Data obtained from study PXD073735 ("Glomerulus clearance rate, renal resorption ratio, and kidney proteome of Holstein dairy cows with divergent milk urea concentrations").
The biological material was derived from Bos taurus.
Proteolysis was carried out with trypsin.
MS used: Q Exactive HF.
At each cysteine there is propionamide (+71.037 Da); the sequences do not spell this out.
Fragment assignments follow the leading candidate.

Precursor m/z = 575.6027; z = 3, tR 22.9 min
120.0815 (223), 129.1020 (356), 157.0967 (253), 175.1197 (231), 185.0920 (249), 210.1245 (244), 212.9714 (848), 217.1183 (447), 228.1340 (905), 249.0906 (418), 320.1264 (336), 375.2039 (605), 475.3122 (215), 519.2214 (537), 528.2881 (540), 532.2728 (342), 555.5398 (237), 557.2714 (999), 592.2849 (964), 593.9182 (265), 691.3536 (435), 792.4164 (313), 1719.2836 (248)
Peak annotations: y5 at 592.2849, y5-64 at 528.2881, b5 at 519.2214, y6 at 691.3536, b2 at 249.0906, b3 at 320.1264, b2-64 at 185.0920, y1 at 175.1197
Assignment: M(ox)TAAQPSETTVGNM(ox)VR, 90%
Modified residues: oxidation on M1 and oxidation on M14
Chemical formula: C68H117N21O27S2
Calculated monoisotopic mass: 1723.7869 Da
Mass error: -0.4 ppm
Bond coverage: 6 of 15
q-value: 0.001
Taxon: Bos taurus